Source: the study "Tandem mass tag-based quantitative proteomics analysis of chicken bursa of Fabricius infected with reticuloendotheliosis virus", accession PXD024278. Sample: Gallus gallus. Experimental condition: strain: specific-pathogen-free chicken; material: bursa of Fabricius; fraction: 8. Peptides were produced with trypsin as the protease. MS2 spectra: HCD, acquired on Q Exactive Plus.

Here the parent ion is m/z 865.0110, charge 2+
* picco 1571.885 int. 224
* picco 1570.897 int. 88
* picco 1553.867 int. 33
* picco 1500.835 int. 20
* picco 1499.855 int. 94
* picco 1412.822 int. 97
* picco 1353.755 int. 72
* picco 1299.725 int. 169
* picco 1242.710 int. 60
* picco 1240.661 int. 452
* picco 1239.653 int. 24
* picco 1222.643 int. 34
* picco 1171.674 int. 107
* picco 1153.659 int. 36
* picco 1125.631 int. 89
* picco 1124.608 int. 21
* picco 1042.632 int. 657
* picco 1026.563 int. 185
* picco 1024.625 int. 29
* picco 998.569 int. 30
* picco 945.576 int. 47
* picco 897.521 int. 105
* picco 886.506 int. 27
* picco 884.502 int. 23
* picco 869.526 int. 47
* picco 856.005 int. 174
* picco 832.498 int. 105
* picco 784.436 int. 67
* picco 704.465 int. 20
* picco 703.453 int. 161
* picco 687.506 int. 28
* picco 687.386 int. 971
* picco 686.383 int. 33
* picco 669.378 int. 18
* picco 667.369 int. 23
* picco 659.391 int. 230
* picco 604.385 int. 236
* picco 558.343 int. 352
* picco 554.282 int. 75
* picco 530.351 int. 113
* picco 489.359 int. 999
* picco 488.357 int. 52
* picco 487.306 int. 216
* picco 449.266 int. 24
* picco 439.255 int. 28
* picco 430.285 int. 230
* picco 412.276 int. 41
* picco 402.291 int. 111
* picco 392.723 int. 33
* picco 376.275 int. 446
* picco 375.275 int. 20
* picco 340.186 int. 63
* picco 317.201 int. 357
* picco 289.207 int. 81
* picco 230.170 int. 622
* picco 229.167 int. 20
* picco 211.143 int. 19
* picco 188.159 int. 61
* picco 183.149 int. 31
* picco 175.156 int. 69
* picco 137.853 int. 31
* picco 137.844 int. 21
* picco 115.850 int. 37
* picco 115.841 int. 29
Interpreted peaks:
- 489.359: y2
- 687.386: b5
- 1042.632: y7
- 230.170: whole tag
- 1240.661: b10
- 376.275: y1
- 317.201: b1
- 558.343: b4
- 604.385: y3
- 659.391: a5
- 430.285: b2
- 487.306: b3
- 1026.563: b8
- 856.005: p-H2O^2
- 1299.725: y10
- 703.453: y4
- 530.351: a4
- 402.291: a2
- 1171.674: y8
- 832.498: y5
- 897.521: b7
- 1412.822: y11
- 1125.631: b9
- 289.207: a1
- 554.282: internal PLEVD
- 1353.755: b11
- 784.436: b6
- 340.186: internal EPL
- 1242.710: y9
- 869.526: a7
- 945.576: y6
- 412.276: b2-H2O
- 1153.659: y8-H2O
- 1222.643: b10-H2O
- 183.149: internal PL-CO
- 998.569: a8
- 1024.625: y7-H2O
- 439.255: internal PLEV
- 667.369: internal PLEVDI
- 211.143: internal PL
- 669.378: b5-H2O
Proposed sequence: (tmt)-SLGAEPLEVDIK(tmt) (confidence 0.99)
Formula: C72[13C]8H135N15[15N]2O24
Backbone bonds with an ion: 11 of 11
Protein: NAD(P) transhydrogenase, mitochondrial (NNT, A0A8V0YP51)
Species: Gallus gallus
Neutral mass: 1728.007 Da
Order not fixed by the main ion series: none